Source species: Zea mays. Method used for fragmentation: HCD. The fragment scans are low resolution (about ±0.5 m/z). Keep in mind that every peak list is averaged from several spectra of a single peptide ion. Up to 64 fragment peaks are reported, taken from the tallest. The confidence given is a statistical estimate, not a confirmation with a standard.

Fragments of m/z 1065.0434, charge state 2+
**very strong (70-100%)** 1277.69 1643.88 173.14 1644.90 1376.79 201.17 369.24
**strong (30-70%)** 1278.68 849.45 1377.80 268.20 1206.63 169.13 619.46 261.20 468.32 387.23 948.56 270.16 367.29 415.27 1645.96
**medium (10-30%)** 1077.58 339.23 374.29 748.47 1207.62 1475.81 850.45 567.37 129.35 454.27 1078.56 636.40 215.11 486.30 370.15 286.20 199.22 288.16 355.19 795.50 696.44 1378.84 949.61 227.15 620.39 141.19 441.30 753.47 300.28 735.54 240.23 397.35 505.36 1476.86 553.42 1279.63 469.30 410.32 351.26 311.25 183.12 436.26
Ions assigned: 261.20 [y_3+ +GGK], 374.29 [y_4+ +L], 505.36 [y_5+ +M], 619.46 [y_6+ +N], 748.47 [y_7+ +E], 849.45 [y_8+ +T], 948.56 [y_9+ +V], 1077.58 [y_10+ +E], 1206.63 [y_11+ +E], 1277.69 [y_12+ +A], 1376.79 [y_13+ +V], 1475.81 [y_14+ +V], 1643.88 [y_16+ +PA], 201.17 [b_2+ +TV], 300.28 [b_3+ +V], 415.27 [b_4+ +D], 486.30 [b_5+ +A], 753.47 [b_8+ +PAV], 183.12 [b_2-H2O+], 397.35 [b_4-H2O+], 468.32 [b_5-H2O+], 636.40 [b_7-H2O+], 735.54 [b_8-H2O+], 173.14 [a_2+], 387.23 [a_4+], 469.30 [b_5-H2O+ iso1], 620.39 [y_6+ iso1], 850.45 [y_8+ iso1], 949.61 [y_9+ iso1], 1078.56 [y_10+ iso1], 1207.62 [y_11+ iso1], 1278.68 [y_12+ iso1], 1377.80 [y_13+ iso1], 1476.86 [y_14+ iso1], 1644.90 [y_16+ iso1]
Putative peptide: TVVDAPAVVAEEVTENMLGGK
How sure: 99%
Mods: none; Formula: C91H153N23O33S; Matched intensity: 67%; Cleavages seen: 16 of 20